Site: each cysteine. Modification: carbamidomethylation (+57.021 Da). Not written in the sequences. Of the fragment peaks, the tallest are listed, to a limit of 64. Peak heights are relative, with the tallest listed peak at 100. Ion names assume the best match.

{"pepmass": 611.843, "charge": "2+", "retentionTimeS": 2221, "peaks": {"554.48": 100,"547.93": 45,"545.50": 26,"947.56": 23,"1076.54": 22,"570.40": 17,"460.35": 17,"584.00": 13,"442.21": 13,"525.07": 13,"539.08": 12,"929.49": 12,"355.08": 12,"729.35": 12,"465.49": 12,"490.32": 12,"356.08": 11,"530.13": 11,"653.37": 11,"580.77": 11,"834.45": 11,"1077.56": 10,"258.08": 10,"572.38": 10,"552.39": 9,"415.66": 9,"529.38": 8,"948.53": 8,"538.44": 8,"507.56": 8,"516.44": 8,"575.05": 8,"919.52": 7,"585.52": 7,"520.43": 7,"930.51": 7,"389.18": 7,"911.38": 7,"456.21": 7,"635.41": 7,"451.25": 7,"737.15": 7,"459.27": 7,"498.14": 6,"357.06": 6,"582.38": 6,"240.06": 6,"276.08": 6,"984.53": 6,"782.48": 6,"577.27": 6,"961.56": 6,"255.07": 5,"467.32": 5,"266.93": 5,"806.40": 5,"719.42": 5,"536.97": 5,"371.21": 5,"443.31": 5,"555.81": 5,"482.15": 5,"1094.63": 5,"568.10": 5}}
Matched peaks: 276.08 y2, 389.18 y3, 552.39 y4, 653.37 y5, 554.48 y9^2, 442.21 b4, 570.40 b5, 834.45 b7, 947.56 b8, 1076.54 b9, 258.08 y2-18, 635.41 y5-18, 545.50 y9-18^2, 255.07 b2-17, 929.49 b8-18, 919.52 a8, 443.31 b4 isotope, 948.53 b8 isotope, 1077.56 b9 isotope
Sequences that fit:
- DRVAKTYLEK (high, 99%)
PTMs: none; Elemental formula: C54H91N15O17; Intensity explained: 44%; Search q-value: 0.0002; Residues the ladder does not order: R2-A4

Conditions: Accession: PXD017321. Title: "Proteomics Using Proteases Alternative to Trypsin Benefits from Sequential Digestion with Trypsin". Sample origin: Schizosaccharomyces pombe OY26. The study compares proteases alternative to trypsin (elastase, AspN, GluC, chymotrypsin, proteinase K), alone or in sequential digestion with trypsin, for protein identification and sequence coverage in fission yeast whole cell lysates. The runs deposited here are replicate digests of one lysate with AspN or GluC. Experimental condition: strain: oy26; material: whole cell lysate; extract: in-gel digest with AspN. The enzyme used for digestion was Asp-N. Acquisition: CID on LTQ Orbitrap Elite. Low-resolution MS/MS; allow 0.5 m/z on fragment masses.